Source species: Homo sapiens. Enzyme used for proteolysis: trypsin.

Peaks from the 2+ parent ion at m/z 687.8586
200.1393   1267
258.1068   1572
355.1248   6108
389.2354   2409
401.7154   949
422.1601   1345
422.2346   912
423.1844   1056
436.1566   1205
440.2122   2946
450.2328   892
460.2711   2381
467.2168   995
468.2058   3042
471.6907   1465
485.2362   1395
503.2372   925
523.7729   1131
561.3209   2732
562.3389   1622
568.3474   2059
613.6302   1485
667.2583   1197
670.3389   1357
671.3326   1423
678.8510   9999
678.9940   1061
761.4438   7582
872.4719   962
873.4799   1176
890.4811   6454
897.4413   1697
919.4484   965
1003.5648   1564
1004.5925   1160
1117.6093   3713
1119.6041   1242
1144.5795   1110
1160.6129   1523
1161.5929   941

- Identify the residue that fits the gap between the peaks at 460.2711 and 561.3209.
  The observed gap, 101.0498, agrees with the residue mass of threonine (T), 101.0477.

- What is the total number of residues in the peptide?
  Residue count: 12.

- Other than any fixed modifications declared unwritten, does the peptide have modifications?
  None.

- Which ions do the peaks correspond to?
  258.1068 b2, 355.1248 b3-NH3, 389.2354 y3, 460.2711 y4, 467.2168 b4-H2O, 468.2058 b4-NH3, 485.2362 b4, 561.3209 y5, 678.8510 p-H2O(2+), 761.4438 y7, 872.4719 y8-H2O, 890.4811 y8, 897.4413 b8-H2O, 1003.5648 y9, 1117.6093 y10

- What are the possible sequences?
  QENLESLTALEK
Reliability: 99%

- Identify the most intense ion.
  m/z 678.8510 corresponds to p-H2O(2+), i.e. the whole peptide after loss of water.